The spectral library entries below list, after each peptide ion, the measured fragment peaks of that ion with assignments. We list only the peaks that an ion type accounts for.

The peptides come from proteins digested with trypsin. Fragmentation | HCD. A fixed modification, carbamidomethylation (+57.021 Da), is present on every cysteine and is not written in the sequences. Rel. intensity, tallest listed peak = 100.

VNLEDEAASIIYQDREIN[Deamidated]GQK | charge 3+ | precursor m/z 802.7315
147.113	15	y1
183.113	7	int SI-18
186.124	13	a2
197.092	21	b2-17
200.139	18	int NL-28
201.087	3	int EA
201.123	17	int SI
214.118	100	b2
215.139	6	int LE-28
228.134	16	int NL
229.118	8	int IN[Deamidated]
243.134	11	int LE
245.077	16	int ED
258.145	7	y2-17
316.114	16	int DEA
327.202	18	b3
332.193	47	y3
356.108	5	int EDE-18
357.177	10	int NLE
358.163	8	int LED
374.121	5	int EDE
387.151	6	int DEAA
439.219	3	b4-17
447.219	43	y4
456.246	6	b4
560.305	6	y5
626.301	6	y10(2+)
682.845	9	y11(2+)
739.381	8	y12(2+)
782.902	18	y13(2+)
783.401	22	y13(2+) iso1
809.418	6	y14-18(2+)
818.420	25	y14(2+)
827.442	10	y7-18
845.444	17	y7
853.936	21	y15(2+)
854.439	31	y15(2+) iso1
918.459	15	y16(2+)
960.478	10	y8
967.466	6	y17-17(2+)
975.973	31	y17(2+)
976.472	43	y17(2+) iso1
1031.985	10	y18-17(2+)
1040.499	29	y18(2+)
1070.518	3	y9-18
1071.514	8	y9-17
1088.533	14	y9
1097.038	15	y19(2+)
1097.543	25	y19(2+) iso1
1233.592	15	y10-18
1251.595	36	y10
1364.687	26	y11
1564.795	15	y13
Conf.: 0.99

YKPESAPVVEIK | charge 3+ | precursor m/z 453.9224
147.113	89	y1
242.186	5	y2-18
260.197	98	y2
292.166	10	b2
294.148	8	b5-18(2+)
296.125	27	int PES-18
296.197	26	int PVV
314.134	36	int PES
328.188	18	int VVE
342.717	84	y6(2+)
371.229	41	y3-18
385.172	36	int PESA
389.240	20	y3
425.241	89	int PVVE
488.307	90	y4
538.322	23	int PVVEI
587.378	57	y5
588.270	8	b5-17
605.297	7	b5
684.430	100	y6
Conf.: 0.99

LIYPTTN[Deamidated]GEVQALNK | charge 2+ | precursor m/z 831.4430
147.113	10	y1
171.112	5	int PT-28
187.071	6	int GE
199.107	10	int PT
199.180	56	a2
227.175	76	b2
228.135	6	int VQ
261.123	6	int YP
261.157	24	y2
415.184	12	int PTTN[Deamidated]
445.275	6	y4
573.341	7	y5
636.827	36	y12(2+)
637.327	38	y12(2+) iso1
718.362	38	y13(2+)
858.471	29	y8
1074.525	18	y10
1089.540	8	b10
1175.579	33	y11
1272.642	100	y12
1435.720	10	y13
Conf.: 0.95